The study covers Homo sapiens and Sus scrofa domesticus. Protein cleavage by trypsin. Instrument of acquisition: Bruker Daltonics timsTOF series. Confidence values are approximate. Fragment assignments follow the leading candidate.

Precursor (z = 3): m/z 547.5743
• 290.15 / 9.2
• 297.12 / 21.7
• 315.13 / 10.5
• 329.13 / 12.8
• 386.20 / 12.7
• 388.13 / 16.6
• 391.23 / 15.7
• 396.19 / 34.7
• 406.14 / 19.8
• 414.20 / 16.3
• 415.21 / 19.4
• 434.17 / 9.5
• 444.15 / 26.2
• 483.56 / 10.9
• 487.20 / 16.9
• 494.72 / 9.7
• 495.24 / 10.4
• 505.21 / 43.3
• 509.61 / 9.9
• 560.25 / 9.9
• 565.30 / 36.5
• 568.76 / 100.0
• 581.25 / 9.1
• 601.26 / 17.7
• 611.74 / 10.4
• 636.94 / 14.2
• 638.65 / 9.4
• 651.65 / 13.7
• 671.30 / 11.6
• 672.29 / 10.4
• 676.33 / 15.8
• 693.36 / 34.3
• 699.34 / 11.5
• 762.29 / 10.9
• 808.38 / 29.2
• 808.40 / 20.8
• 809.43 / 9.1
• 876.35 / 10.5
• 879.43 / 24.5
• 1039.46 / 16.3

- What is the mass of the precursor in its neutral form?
  With 1.00728 as the proton mass, (m/z − 1.00728) × 3 = 1639.701 Da.

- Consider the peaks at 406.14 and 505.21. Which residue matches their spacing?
  The residue matching the gap of 99.07 is valine (V), residue mass 99.07.

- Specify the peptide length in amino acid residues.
  15 residues in total.

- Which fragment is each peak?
  m/z 315.13: int ADQ
m/z 329.13: int PC[Carbamidomethyl]A
m/z 388.13: b4-H2O
m/z 391.23: y3
m/z 396.19: y7-NH3++
m/z 406.14: b4
m/z 444.15: int PC[Carbamidomethyl]AD
m/z 487.20: b5-H2O
m/z 505.21: b5
m/z 565.30: y5
m/z 568.76: y10++
m/z 676.33: y6-NH3
m/z 693.36: y6
m/z 762.29: b7
m/z 808.38: y7
m/z 879.43: y8
m/z 1039.46: y9

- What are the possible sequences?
  SASC[Carbamidomethyl]VPC[Carbamidomethyl]ADQSSFPK
Confidence: 0.99

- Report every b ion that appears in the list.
  b4, b5 and b7.

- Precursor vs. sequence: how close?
  Theory gives m/z 547.5730; the error is then +2.5 ppm.